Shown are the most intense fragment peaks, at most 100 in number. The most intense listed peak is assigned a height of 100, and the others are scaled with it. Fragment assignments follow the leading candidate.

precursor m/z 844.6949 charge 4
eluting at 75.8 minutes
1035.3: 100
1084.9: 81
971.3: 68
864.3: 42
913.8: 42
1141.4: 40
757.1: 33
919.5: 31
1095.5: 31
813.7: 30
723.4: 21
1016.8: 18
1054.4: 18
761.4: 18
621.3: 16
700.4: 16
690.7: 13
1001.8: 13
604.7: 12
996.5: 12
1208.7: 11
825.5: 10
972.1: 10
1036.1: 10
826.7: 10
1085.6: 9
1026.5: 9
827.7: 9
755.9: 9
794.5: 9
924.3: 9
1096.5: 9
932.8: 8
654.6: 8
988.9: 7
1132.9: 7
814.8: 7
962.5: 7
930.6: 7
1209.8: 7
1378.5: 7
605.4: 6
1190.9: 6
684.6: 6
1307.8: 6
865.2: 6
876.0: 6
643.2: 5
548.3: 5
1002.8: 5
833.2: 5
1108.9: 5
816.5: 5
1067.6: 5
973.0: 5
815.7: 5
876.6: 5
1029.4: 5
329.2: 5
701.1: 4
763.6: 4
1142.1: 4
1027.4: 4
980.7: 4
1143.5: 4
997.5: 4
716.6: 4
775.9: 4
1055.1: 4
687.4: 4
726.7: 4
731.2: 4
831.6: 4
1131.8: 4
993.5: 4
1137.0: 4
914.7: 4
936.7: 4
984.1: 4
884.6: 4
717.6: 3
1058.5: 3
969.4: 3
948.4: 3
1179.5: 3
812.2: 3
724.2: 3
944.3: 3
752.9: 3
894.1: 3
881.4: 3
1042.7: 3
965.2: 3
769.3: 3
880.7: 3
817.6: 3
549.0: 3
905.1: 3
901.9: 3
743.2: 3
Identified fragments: {"y15²⁺": 757.1, "y16²⁺": 813.7, "y17²⁺": 864.3, "y18²⁺": 913.8, "y19²⁺": 971.3, "y20²⁺": 1035.3, "y20³⁺": 690.7, "y21²⁺": 1084.9, "y21³⁺": 723.4, "y22²⁺": 1141.4, "y22³⁺": 761.4, "y23²⁺": 1190.9, "y23³⁺": 794.5, "y26³⁺": 919.5, "y28³⁺": 1016.8, "y29³⁺": 1054.4, "b3": 329.2, "b5": 621.3, "b8": 996.5, "b9": 1095.5, "b10": 1208.7, "b11": 1307.8, "b11²⁺": 654.6, "b14²⁺": 825.5, "b15²⁺": 876.0, "b16²⁺": 932.8, "b6-H2O or y14²⁺": 700.4, "b8 iso1": 997.5, "b9 iso1": 1096.5, "b10 iso1": 1209.8}
Putative peptide: SQIYEPDYVIVQDVTLLDVVDVASGLKPDGK
Match confidence: 0.99
Modifications: none; Formula: C152H243N35O51; Theoretical neutral mass: 3374.7497 Da; Precursor mass error: +0.2 ppm; Share of listed intensity explained: 67%; Order not shown by the fragments: S1-Q2, Y4-E5, P6-Y8, L17-K31

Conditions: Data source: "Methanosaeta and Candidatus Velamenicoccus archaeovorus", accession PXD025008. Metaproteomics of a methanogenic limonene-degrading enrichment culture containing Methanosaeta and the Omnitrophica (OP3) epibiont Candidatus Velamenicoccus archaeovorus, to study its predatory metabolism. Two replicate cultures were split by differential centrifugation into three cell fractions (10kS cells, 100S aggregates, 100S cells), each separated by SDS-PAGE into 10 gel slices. Sample details: run type: fraction series; organism: Methanosaeta and Candidatus Velamenicoccus archaeovorus (enrichment culture); material: cells; medium: methanogenic medium with limonene as carbon source; fraction: gel slice 10. The peptides result from digestion with trypsin. MS/MS on LTQ Orbitrap Velos, fragmentation by CID. MS2 resolution: low (0.5 m/z tolerance).